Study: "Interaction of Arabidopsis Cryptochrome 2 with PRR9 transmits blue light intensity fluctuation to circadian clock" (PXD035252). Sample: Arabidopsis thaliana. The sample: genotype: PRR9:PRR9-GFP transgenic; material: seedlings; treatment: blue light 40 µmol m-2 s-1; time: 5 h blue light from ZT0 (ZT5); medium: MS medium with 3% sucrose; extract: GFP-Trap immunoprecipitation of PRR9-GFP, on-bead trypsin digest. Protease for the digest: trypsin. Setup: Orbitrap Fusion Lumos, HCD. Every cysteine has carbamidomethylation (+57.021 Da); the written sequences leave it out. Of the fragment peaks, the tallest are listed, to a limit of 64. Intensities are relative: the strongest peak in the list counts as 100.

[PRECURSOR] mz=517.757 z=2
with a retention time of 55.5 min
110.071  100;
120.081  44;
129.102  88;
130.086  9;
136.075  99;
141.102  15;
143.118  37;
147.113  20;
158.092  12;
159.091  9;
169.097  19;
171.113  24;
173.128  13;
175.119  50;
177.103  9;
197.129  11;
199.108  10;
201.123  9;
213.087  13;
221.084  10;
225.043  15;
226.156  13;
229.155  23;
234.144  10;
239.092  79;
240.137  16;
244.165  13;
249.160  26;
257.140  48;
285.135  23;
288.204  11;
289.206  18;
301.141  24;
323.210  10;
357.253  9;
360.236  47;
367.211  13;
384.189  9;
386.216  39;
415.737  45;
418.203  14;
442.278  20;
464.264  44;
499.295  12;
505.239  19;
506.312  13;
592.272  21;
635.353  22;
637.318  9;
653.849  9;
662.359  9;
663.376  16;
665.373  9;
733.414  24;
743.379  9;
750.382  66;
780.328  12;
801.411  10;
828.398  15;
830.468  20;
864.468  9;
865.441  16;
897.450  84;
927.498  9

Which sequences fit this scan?
HFDEFLAR [99%]

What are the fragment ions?
175.119 (y(1)); 506.312 (y(4)); 635.353 (y(5)); 750.382 (y(6)); 897.450 (y(7)); 285.135 (b(2)); 158.092 (y(1)-NH3); 257.140 (a(2)); 110.071 (immonium H); 120.081 (immonium F)

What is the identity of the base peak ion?
At m/z 110.071 the ion is immonium H, which denotes the immonium ion of histidine.

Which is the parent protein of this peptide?
Myosin-6 (XI-2, Q9LKB9), residues 671 to 678; the same sequence is also encoded elsewhere (other genes: 2).